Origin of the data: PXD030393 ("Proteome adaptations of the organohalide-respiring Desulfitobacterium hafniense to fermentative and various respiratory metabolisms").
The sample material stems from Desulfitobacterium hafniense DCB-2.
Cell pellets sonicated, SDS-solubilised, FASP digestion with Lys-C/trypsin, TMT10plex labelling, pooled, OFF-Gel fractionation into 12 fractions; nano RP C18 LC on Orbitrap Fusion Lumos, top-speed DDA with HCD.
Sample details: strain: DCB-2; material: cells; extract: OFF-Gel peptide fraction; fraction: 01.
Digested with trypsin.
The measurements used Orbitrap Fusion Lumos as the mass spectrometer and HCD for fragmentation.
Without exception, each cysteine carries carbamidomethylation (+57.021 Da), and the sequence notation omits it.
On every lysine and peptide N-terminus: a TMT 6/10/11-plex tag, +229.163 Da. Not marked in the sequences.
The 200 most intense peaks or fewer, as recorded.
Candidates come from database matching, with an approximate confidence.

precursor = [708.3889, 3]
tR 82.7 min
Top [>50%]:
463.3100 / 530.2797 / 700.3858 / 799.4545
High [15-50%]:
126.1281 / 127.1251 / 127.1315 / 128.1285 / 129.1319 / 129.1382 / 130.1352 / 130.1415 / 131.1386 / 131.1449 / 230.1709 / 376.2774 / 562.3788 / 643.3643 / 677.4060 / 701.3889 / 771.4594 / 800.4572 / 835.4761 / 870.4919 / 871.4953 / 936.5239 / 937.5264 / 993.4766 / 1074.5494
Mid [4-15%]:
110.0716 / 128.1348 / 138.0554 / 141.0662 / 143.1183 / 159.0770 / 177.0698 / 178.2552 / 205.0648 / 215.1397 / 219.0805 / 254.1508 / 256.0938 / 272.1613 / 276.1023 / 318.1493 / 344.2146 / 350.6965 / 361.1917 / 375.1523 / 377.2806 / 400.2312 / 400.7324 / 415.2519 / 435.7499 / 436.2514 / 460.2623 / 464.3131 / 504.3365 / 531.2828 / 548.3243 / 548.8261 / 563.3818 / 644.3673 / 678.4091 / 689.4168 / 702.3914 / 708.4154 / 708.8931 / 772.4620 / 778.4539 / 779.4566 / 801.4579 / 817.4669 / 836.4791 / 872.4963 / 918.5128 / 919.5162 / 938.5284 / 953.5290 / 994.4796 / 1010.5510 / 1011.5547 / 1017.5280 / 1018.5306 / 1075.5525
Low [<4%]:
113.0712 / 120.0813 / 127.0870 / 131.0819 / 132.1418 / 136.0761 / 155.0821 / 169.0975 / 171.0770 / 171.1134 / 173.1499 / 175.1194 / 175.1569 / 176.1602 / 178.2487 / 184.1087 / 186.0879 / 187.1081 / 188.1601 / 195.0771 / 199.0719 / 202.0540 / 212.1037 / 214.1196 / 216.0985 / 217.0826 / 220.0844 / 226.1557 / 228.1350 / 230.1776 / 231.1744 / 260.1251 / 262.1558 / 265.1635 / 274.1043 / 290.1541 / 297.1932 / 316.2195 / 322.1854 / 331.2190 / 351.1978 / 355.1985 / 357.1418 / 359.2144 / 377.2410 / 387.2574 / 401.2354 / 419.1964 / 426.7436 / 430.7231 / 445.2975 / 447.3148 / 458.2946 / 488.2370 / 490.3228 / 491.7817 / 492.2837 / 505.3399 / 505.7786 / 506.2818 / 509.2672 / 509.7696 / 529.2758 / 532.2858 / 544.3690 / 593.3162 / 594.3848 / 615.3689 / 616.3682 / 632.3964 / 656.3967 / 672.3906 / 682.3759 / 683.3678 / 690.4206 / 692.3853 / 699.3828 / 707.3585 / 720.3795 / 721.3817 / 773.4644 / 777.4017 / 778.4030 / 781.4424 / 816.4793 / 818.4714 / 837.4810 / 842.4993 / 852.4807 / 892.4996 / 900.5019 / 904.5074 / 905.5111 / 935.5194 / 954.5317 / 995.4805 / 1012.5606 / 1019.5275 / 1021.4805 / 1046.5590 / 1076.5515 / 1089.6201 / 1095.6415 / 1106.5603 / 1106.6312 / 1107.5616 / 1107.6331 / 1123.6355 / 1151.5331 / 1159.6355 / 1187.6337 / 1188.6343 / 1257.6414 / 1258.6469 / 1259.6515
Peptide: NADIGVAM[Oxidation]GITGTDVSK (99%)
Precursor error: +4.8 ppm
Matched intensity: 80%
Cleavages seen: 16 of 16
From protein: P-type Ca(2+) transporter (Dhaf_2380, B8FTH5)
Protein positions: 623-639
Organism: Desulfitobacterium hafniense
Precursor neutral mass: 2122.145 Da
Fragment assignments: 126.1281 = reporter, 127.1251 = reporter, 127.1315 = reporter, 128.1285 = reporter, 128.1348 = reporter, 129.1319 = reporter, 129.1382 = reporter, 130.1352 = reporter, 130.1415 = reporter, 131.0819 = TG-CO internal, 131.1386 = reporter, 131.1449 = reporter, 132.1418 = reporter M+1, 141.0662 = TG-H2O internal, 143.1183 = IG-CO internal, 159.0770 = TG internal, 169.0975 = VS-H2O internal, 171.1134 = IG internal, 177.0698 = M[Oxidation]G-CO internal, 187.1081 = VS internal, 199.0719 = TD-H2O internal, 205.0648 = M[Oxidation]G internal, 215.1397 = IT internal, 217.0826 = TD internal, 219.0805 = AM[Oxidation] internal, 220.0844 = AM[Oxidation] internal M+1, 228.1350 = GVA internal, 230.1709 = tag ion, 231.1744 = tag ion M+1, 254.1508 = GIT-H2O internal, 256.0938 = GTD-H2O internal, 260.1251 = TGT internal, 272.1613 = GIT internal, 274.1043 = GTD internal, 276.1023 = AM[Oxidation]G internal, 316.2195 = a1, 318.1493 = VAM[Oxidation] internal, 344.2146 = b1, 375.1523 = TGTD internal, 376.2774 = y1, 377.2806 = y1 M+1, 387.2574 = a2, 415.2519 = b2, 419.1964 = M[Oxidation]GIT internal, 445.2975 = y2-H2O, 463.3100 = y2, 464.3131 = y2 M+1, 530.2797 = b3, 531.2828 = b3 M+1, 532.2858 = b3 M+2, 544.3690 = y3-H2O, 562.3788 = y3, 563.3818 = y3 M+1, 615.3689 = a4, 616.3682 = a4 M+1, 643.3643 = b4, 644.3673 = b4 M+1, 672.3906 = a5, 677.4060 = y4, 678.4091 = y4 M+1, 682.3759 = b5-H2O, 700.3858 = b5, 701.3889 = b5 M+1, 702.3914 = b5 M+2, 771.4594 = a6, 772.4620 = a6 M+1, 773.4644 = a6 M+2, 778.4539 = y5, 779.4566 = y5 M+1, 781.4424 = b6-H2O, 799.4545 = b6, 800.4572 = b6 M+1, 801.4579 = b6 M+2, 817.4669 = y6-H2O, 818.4714 = y6-H2O M+1, 835.4761 = y6, 836.4791 = y6 M+1, 837.4810 = y6 M+2, 842.4993 = a7, 852.4807 = b7-H2O, 870.4919 = b7, 871.4953 = b7 M+1, 872.4963 = b7 M+2, 918.5128 = y7-H2O, 919.5162 = y7-H2O M+1, 936.5239 = y7, 937.5264 = y7 M+1, 938.5284 = y7 M+2, 953.5290 = b8-CH4SO, 954.5317 = b8-CH4SO M+1, 1010.5510 = b9-CH4SO, 1011.5547 = b9-CH4SO M+1, 1012.5606 = b9-CH4SO M+2, 1017.5280 = b8, 1018.5306 = b8 M+1, 1019.5275 = b8 M+2, 1046.5590 = a9, 1074.5494 = b9, 1075.5525 = b9 M+1, 1076.5515 = b9 M+2, 1106.6312 = y9, 1107.6331 = y9 M+1, 1123.6355 = b10-CH4SO, 1159.6355 = a10, 1187.6337 = b10, 1188.6343 = b10 M+1